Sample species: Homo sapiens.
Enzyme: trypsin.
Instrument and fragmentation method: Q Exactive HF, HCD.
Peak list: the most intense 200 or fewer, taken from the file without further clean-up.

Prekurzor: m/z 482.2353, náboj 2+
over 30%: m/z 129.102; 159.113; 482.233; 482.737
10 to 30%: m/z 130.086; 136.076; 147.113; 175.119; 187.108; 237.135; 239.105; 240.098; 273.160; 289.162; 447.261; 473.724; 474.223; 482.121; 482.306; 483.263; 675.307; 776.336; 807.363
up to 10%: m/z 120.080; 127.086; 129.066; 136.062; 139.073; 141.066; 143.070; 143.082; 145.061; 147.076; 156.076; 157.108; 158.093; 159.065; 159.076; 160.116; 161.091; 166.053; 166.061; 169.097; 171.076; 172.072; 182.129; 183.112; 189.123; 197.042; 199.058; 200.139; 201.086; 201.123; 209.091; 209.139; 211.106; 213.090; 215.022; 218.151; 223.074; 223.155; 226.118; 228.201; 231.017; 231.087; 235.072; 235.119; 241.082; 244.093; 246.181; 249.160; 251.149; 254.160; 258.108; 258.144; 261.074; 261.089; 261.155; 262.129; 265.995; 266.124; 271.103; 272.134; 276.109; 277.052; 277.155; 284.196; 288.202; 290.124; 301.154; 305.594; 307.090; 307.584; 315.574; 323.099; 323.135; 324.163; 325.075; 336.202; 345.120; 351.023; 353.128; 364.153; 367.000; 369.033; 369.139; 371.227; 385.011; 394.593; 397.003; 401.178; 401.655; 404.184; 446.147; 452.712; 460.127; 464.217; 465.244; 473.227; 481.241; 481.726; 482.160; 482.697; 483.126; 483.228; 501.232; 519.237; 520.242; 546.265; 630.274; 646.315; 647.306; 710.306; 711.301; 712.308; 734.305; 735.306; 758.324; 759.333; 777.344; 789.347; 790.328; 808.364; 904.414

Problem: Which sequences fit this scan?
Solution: RPYEENR
Probability: 0.99
Runners-up: nothing close

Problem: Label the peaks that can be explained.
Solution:
136.076: immonium Y
157.108: y_1-H2O
158.093: y_1-NH3
175.119: y_1
237.135: b_2-NH3
254.160: b_2
272.134: y_2-NH3
289.162: y_2
401.178: y_3-NH3
404.184: y_6 2+
473.227: parent-H2O 2+
473.724: parent-NH3 2+
474.223: parent-NH3 2+ isotope
482.233: parent 2+
482.737: parent 2+ isotope
546.265: b_4
675.307: b_5
710.306: y_5
789.347: b_6
790.328: y_6-NH3
807.363: y_6
808.364: y_6 isotope

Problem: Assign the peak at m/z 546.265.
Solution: Peak at m/z 546.265, assigned b_4: the first 4 residues (RPYE), charge 1+.

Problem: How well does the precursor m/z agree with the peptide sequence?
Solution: The calculated m/z comes out at 482.2358, for an error of -1.0 ppm.